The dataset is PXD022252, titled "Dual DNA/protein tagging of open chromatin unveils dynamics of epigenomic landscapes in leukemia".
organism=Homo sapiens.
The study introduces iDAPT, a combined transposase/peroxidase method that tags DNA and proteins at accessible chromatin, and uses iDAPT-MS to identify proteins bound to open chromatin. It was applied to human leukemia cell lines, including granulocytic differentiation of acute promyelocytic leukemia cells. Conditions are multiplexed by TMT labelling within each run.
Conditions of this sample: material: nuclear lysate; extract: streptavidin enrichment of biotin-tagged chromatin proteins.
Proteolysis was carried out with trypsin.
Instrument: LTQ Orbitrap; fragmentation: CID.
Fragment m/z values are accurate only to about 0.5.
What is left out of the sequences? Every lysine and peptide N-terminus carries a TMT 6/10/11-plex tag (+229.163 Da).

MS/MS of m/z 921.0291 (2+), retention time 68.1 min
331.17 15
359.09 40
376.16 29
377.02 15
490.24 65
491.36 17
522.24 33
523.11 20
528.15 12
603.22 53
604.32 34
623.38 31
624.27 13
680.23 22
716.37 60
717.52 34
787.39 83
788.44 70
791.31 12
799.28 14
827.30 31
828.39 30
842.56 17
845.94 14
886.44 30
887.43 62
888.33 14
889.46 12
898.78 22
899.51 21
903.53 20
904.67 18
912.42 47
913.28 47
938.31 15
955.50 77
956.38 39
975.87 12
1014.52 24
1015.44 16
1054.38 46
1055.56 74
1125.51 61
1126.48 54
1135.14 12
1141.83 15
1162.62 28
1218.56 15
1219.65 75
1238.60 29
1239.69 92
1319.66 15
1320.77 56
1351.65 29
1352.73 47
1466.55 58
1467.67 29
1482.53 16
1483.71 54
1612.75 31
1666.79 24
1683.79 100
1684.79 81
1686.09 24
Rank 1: EYTGFQVALLNK
ID confidence: confident, 99%
Mods: only the fixed ones | Molecular formula: C80[13C]8H139N17[15N]2O23 | Theoretical neutral mass: 1840.0500 Da | Mass error: -3.5 ppm | Share of listed intensity explained: 41% | Cleavages seen: 11 of 11 | Source protein: Integrator complex subunit 6 (INTS6, Q9UL03) | Position in protein: 523-534 | Observed mass: 1840.044 Da
Fragment annotation:
331.17 15 a1
359.09 40 b1
376.16 29 y1
377.02 15 ?
490.24 65 y2
491.36 17 y2 iso1
522.24 33 b2
523.11 20 ?
528.15 12 ?
603.22 53 y3
604.32 34 ?
623.38 31 ?
624.27 13 ?
680.23 22 b4
716.37 60 y4
717.52 34 y4 iso1
787.39 83 y5
788.44 70 ?
791.31 12 ?
799.28 14 a5
827.30 31 b5
828.39 30 ?
842.56 17 ?
845.94 14 ?
886.44 30 y6
887.43 62 ?
888.33 14 ?
889.46 12 ?
898.78 22 ?
899.51 21 ?
903.53 20 ?
904.67 18 ?
912.42 47 ?
913.28 47 ?
938.31 15 b6-17
955.50 77 b6
956.38 39 b6 iso1
975.87 12 ?
1014.52 24 y7
1015.44 16 y7 iso1
1054.38 46 b7
1055.56 74 ?
1125.51 61 b8
1126.48 54 b8 iso1
1135.14 12 ?
1141.83 15 ?
1162.62 28 ?
1218.56 15 y9
1219.65 75 ?
1238.60 29 b9
1239.69 92 ?
1319.66 15 y10
1320.77 56 ?
1351.65 29 b10
1352.73 47 ?
1466.55 58 ?
1467.67 29 ?
1482.53 16 ?
1483.71 54 ?
1612.75 31 ?
1666.79 24 ?
1683.79 100 ?
1684.79 81 ?
1686.09 24 ?